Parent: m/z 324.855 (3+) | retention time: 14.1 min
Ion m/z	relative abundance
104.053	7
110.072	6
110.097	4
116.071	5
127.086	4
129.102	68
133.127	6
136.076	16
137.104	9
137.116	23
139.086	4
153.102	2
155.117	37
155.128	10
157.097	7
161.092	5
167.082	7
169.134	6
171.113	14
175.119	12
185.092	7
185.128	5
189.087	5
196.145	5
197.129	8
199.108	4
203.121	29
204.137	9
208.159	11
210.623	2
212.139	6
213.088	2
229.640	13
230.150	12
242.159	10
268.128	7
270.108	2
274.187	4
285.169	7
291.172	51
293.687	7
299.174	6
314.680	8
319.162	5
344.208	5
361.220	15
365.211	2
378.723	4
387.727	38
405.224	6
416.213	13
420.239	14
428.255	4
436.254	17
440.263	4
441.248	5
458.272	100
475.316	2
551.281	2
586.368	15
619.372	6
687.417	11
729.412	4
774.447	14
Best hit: TPSTKPSVR
Match confidence: confident, 99%
Competing matches: n/a
Mods: none
Elemental formula: C41H73N13O14
Protein match: Protein MTSS 1 (MTSS1, O43312)
Protein positions: 592-600
Organism: Homo sapiens
Precursor neutral mass: 971.543 Da
Annotated peaks: a2 171.113, y1 175.119, b2 199.108, y4²⁺ 229.640, b3-H2O 268.128, y2 274.187, y8³⁺ 291.172, y5²⁺ 293.687, y6²⁺ 344.208, y3 361.220, y7-H2O²⁺ 378.723, y7²⁺ 387.727, y8²⁺ 436.254, y4-H2O 440.263, y4-NH3 441.248, y4 458.272, y5 586.368, y6 687.417, y7 774.447

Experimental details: Taxonomy: Homo sapiens. The enzyme used for digestion was trypsin. Dissociation method: HCD.